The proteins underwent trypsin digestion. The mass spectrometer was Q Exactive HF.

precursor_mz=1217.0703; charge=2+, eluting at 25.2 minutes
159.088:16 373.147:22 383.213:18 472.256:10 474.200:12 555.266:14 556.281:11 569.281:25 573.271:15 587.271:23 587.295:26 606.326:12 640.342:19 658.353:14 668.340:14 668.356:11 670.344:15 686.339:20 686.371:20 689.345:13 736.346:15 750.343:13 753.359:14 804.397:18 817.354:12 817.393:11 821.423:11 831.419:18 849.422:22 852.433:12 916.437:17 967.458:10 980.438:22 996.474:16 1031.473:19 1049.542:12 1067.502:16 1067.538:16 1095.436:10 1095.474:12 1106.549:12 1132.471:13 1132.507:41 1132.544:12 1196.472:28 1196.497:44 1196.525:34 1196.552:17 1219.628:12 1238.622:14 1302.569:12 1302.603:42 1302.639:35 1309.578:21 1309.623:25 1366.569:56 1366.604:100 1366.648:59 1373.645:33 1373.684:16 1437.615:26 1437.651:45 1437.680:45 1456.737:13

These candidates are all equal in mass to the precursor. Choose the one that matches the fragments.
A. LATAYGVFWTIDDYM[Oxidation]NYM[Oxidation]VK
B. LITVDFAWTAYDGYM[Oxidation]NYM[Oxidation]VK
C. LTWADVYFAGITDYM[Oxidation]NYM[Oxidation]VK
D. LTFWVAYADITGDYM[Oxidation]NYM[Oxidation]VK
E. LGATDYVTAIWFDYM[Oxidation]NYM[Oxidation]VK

(C)
b and y ions matched: 4 for A, 3 for B, 14 for C, 6 for D and 4 for E.

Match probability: 0.99
Fragment ions: 373.15 = internal WAD, 383.21 = b(3)-18, 472.26 = b(4), 474.20 = internal TWAD, 556.28 = y(4), 569.28 = b(5)-18, 587.27 = b(5), 606.33 = y(5)-64, 658.35 = a(6), 668.34 = b(6)-18, 686.34 = b(6), 753.36 = y(6)-64, 817.35 = y(6), 821.42 = a(7), 831.42 = b(7)-18, 849.42 = b(7), 980.44 = y(7), 996.47 = b(8), 1067.50 = b(9), 1095.44 = y(8), 1106.55 = b(10)-18, 1196.50 = y(9), 1219.63 = b(11)-18, 1302.60 = y(11)-64, 1309.58 = y(10), 1366.60 = y(11), 1373.65 = y(12)-64, 1437.65 = y(12)